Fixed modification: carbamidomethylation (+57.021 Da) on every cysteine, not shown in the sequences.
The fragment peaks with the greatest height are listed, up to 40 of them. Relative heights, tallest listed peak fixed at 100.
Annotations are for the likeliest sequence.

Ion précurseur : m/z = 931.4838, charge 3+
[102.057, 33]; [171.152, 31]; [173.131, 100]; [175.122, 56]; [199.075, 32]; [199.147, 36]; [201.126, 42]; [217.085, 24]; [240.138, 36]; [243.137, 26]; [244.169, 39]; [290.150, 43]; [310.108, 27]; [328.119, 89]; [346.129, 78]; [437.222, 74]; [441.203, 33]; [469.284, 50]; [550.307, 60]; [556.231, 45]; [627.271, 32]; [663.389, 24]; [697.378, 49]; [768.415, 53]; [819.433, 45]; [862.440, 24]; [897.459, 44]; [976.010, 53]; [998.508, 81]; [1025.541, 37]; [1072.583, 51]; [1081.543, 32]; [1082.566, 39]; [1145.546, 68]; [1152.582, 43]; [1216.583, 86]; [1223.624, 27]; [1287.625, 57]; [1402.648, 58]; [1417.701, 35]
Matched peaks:
y2 +PK	244.169
y4 +PQ	469.284
y19++	976.010
y20++ +V	1025.541
b2 +TV	201.126
y24-NH3++	1223.624
a2	173.131
E immonium	102.057
ID: TVEDNALVLEAISGVDAHDSTSVPQPK
Estimated confidence: about even
Close rivals: n/a
Neutral mass: 2791.430 Da
Further peaks fit a co-eluting peptide: ESELDAAM(ox)TEAFLFDR, charge 2, m/z 930.93; its peaks: y1 175.122, b2 217.085, y2 290.150, b3 346.129, y3 437.222, y4 550.307, y5 697.378, y6 768.415, y7 897.459, y8 998.508, y9 1145.546, y10 1216.583, y11 1287.625, y12 1402.648

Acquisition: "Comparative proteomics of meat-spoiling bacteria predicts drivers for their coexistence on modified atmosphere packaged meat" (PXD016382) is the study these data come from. Sample details: material: bacterial cells; medium: meat simulation medium; time: exponential growth phase. Digestion protease: trypsin. Fragmentation by HCD; spectra measured on Q Exactive HF-X.